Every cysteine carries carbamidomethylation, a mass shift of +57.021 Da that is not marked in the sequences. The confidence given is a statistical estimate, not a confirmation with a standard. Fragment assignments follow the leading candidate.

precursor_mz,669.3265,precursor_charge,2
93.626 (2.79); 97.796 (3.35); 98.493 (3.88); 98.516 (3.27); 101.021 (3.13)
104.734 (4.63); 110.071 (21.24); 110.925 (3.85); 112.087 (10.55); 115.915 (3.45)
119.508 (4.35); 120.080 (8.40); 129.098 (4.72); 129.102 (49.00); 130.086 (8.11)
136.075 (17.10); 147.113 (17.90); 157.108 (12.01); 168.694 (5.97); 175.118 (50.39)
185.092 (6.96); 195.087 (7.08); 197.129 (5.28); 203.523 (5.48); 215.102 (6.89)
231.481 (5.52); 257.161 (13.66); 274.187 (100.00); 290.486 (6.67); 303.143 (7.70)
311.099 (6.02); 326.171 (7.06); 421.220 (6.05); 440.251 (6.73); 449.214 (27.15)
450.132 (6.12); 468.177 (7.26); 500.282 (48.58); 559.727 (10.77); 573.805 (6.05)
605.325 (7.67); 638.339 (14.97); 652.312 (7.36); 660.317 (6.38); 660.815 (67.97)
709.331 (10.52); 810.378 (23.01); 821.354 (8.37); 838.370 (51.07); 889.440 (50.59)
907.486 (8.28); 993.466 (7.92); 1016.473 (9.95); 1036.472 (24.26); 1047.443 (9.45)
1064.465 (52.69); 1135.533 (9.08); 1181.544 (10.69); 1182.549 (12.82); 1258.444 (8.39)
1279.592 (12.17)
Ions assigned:
ion	m/z
y(1)+	175.118
y(2)+	274.187
y(4)+	500.282
y(7)+	889.440
y(9)+	1181.544
b(3)+	449.214
b(5)+	709.331
b(6)+	838.370
b(8)+	1064.465
y(1)-H2O+	157.108
y(2)-NH3+	257.161
b(2)-NH3+	303.143
b(8)-NH3+	1047.443
a(3)+	421.220
a(6)+	810.378
a(8)+	1036.472
p-H2O++	660.317
p-NH3++	660.815
internal PEV	326.171
R-NH3 immonium	112.087
Y immonium	136.075
y(9)+ iso1	1182.549
Top candidate: RYEPYEPEVR
How sure: 99%
Modifications: none
Monoisotopic mass: 1336.6412 Da
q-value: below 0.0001
Observed mass: 1336.638 Da

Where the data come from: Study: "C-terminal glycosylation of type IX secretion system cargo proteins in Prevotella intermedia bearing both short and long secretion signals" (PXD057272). Origin (species): Prevotella intermedia ATCC 25611 = DSM 20706. Experimental condition: strain: ATCC 25611; medium: brain-heart infusion and tryptic soy broth with hemin, vitamin K and cysteine; time: 24 h growth. The protease here was trypsin. Analysis was carried out on Orbitrap Fusion Lumos.